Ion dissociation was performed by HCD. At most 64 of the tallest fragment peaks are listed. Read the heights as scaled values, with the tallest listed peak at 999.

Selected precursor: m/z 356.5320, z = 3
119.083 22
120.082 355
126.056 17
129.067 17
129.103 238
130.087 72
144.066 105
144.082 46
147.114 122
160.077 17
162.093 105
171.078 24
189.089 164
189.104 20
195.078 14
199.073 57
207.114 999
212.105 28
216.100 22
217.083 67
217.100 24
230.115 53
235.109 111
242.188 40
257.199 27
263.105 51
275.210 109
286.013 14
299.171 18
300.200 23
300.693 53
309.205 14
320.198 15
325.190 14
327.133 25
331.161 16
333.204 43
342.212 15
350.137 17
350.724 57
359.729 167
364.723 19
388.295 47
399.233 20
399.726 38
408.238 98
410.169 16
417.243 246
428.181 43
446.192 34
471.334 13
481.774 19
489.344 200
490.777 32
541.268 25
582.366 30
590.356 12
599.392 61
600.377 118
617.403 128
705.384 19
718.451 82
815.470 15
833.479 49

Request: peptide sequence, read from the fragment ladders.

The precursor, m/z 356.5320 with charge state 3+, has neutral mass 1066.574 Da.

Beginning at water plus a proton (19.018), read the y ions from the C-terminus:
y1 147.114: +128.096 = K
y2 275.210: +128.096 = K
y3 388.295: +113.085 = L/I
y4 489.344: +101.049 = T
y5 617.403: +128.059 = Q
y6 718.451: +101.048 = T
y7 833.479: +115.028 = D
The gap from the last y ion to the whole peptide (MH+) is 234.10, which corresponds to perhaps A + Y, or F + S, or H + P (order unknown)

We read the b series from the N-terminus, starting from a proton (1.007):
b2 235.109: +234.102 = perhaps A + Y, or F + S, or H + P (order unknown)
b3 350.137: +115.028 = D

Partial sequence: [234.102 Da]DTQTLKK. Any L could be I.

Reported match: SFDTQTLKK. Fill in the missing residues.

234.102 = SF (calculated 234.100)
Peptide mass: 1066.566 Da (calculated).

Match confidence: 0.99
Fragment matches:
120.082	Imm-F
129.103	y(1)-H2O
130.087	y(1)-NH3
147.114	y(1)
189.089	int(DT-CO)
199.073	int(DT-H2O)
207.114	a(2)
212.105	int(TQ-H2O)
217.083	int(DT)
217.100	b(2)-H2O
230.115	int(TQ)
235.109	b(2)
242.188	int(LK)
257.199	y(2)-H2O
263.105	int(FD)
275.210	y(2)
300.200	y(5)-H2O 2+
300.693	y(5)-NH3 2+
309.205	y(5) 2+
331.161	int(TQT)
350.137	b(3)
350.724	y(6)-H2O 2+
359.729	y(6) 2+
388.295	y(3)
408.238	y(7)-H2O 2+
417.243	y(7) 2+
446.192	int(DTQT)
471.334	y(4)-H2O
481.774	y(8)-H2O 2+
489.344	y(4)
490.777	y(8) 2+
599.392	y(5)-H2O
600.377	y(5)-NH3
617.403	y(5)
718.451	y(6)
815.470	y(7)-H2O
833.479	y(7)